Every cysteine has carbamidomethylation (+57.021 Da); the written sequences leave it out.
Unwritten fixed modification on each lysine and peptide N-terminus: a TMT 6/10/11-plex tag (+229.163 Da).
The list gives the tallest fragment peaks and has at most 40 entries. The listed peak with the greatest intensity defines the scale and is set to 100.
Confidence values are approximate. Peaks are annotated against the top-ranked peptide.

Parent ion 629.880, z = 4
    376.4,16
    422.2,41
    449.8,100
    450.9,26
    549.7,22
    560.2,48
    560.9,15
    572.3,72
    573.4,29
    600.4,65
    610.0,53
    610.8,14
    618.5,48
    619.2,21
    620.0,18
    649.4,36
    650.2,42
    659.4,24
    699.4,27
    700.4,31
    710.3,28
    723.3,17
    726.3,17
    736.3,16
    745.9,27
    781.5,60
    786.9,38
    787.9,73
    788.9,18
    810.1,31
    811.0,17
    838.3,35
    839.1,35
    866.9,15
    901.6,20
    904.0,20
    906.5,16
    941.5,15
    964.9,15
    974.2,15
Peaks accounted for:
y1 +K: 376.4
y3 +PV: 572.3
y9 2+: 600.4
y10 2+ +V: 650.2
y11 2+ +V: 699.4
y12 2+ +Y: 781.5
b5 2+: 422.2
b8 2+ +IYV: 610.0
b9 2+ +V: 659.4
b11 2+ +TA: 745.9
b12 2+ +E: 810.1
Best hit: NTRLEIYVVTAEGLRPVK
Confidence: 99%
Bond coverage: 9 of 17
Protein's organism: Homo sapiens

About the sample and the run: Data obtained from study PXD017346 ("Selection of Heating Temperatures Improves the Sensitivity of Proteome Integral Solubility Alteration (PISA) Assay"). The sample is from Homo sapiens. Lysates reduced (TCEP), alkylated (iodoacetamide), SP3 on-bead Lys-C/trypsin digestion, TMT labelling, pooling, high-pH reversed-phase fractionation into 24 fractions; LC-MS/MS with FAIMS on Orbitrap Fusion. The sample: material: cell line lysate. Proteolysis was carried out with trypsin. Fragmentation was carried out by CID, with Orbitrap Fusion as the instrument. Fragment m/z values are accurate only to about 0.5.